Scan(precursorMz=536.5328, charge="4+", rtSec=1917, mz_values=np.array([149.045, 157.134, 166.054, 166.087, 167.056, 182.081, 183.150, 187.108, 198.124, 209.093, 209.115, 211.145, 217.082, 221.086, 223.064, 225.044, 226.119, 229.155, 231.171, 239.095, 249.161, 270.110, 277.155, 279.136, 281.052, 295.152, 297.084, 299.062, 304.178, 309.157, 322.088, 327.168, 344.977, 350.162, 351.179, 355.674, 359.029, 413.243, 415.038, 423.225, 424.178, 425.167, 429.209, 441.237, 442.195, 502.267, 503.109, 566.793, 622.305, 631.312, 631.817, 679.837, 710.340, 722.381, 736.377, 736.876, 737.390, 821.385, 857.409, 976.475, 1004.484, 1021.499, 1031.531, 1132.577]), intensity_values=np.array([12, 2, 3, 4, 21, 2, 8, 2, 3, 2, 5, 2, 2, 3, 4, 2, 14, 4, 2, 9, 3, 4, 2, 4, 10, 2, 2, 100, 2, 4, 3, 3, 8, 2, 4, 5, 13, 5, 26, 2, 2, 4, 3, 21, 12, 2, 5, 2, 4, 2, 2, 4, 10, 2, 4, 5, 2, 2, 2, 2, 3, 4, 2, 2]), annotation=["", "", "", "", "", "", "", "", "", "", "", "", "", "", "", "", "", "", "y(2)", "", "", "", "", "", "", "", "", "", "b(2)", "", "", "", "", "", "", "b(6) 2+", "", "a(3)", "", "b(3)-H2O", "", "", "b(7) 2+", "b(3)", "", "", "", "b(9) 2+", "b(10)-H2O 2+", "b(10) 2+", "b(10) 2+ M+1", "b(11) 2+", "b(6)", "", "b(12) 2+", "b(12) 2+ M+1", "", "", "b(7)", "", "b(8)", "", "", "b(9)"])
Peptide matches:
* RFHPGDFFKEPLPQTDVL (confident)
Mods: none; Monoisotopic mass: 2142.0898 Da; Precursor mass error: +5.7 ppm; Share of listed intensity explained: 19%; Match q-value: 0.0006; Stretches of unproven order: R1-F2, P4-D6, P13-D16, V17-L18

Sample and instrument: This sample is of Nitrospira moscoviensis origin. Digestion enzyme: chymotrypsin. The peptides were measured on Q Exactive.